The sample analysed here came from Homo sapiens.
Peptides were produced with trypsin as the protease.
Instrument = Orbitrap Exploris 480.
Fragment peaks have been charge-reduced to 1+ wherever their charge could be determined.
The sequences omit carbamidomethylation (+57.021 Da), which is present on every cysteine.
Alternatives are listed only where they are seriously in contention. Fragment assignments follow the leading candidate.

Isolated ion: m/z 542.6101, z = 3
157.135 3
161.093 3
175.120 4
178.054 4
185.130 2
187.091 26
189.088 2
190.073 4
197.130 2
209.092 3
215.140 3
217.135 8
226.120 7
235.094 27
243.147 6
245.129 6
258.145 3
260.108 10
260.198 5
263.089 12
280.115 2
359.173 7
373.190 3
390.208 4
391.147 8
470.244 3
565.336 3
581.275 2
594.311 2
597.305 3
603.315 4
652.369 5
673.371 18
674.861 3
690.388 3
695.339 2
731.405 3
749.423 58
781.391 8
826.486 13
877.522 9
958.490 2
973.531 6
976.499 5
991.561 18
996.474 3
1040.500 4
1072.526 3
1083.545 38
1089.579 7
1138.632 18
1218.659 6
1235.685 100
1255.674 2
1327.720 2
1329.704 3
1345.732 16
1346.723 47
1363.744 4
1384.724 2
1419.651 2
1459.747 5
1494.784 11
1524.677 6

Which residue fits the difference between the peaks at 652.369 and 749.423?
The gap is 97.054, which matches proline (P), residue mass 97.053.

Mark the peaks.
| m/z | ion |
|---|---|
| 260.198 | y2 |
| 565.336 | y5 |
| 652.369 | y6 |
| 749.423 | y7 |
| 877.522 | y8 |
| 991.561 | y9 |
| 1138.632 | y10 |
| 1235.685 | y11 |
| 1363.744 | y12 |
| 1494.784 | y13 |
| 263.089 | b2 |
| 391.147 | b3 |
| 731.405 | y7-H2O |
| 1218.659 | y11-NH3 |
| 1345.732 | y12-H2O |
| 1346.723 | y12-NH3 |
| 673.371 | y12-H2O 2+ |
| 235.094 | a2 |
| 217.135 | int(PF-CO) |
| 226.120 | int(QP) |
| 243.147 | int(NK) |
| 245.129 | int(PF) |
| 260.108 | int(MQ) |
| 359.173 | int(PFN) |
| 373.190 | int(QPF) |
| 603.315 | int(PSGTFI) |

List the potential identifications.
MMQPFNKPSGTFIK
Probability: 99%

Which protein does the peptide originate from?
DBIRD complex subunit ZNF326 (ZNF326, Q5BKZ1), residues 241 to 254.